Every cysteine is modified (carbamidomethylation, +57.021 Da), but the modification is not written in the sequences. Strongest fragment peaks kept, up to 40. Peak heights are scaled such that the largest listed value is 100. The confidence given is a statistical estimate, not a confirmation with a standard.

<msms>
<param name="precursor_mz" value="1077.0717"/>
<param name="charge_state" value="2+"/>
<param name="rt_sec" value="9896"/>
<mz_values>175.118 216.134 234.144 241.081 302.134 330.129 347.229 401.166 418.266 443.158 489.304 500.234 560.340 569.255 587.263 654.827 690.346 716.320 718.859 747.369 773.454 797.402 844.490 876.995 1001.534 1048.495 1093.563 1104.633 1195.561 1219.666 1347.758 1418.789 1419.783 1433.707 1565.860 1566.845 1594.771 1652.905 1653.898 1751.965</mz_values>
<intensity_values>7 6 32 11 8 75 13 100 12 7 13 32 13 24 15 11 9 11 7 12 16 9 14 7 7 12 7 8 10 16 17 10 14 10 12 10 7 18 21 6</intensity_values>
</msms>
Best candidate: [Carbamyl]-TDAAVSFAKDFLAGGVAAAISK (65%)
Observed mass: 2152.129 Da
Assignments: y2+ at 234.144, y17+ isotope at 1653.898, y17+ at 1652.905, y14+ at 1347.758, y13+ at 1219.666, y9+ at 773.454, y10+ at 844.490, y15+ isotope at 1419.783, y5+ at 489.304, y3+ at 347.229, y6+ at 560.340, y4+ at 418.266, y16+ at 1565.860, y15+ at 1418.789, b16++ at 797.402, y12+ at 1104.633, y2-H2O+ at 216.134, y18+ at 1751.965

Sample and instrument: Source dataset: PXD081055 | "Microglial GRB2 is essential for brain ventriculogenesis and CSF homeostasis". The biological material was derived from Mus musculus. Experimental condition: material: whole brain; genotype: microglia-specific Grb2 knockout (Cx3cr1-Cre Grb2 fl/fl); health: hydrocephalus. Digestion enzyme: trypsin. Spectra from Q Exactive Plus, fragmentation method HCD.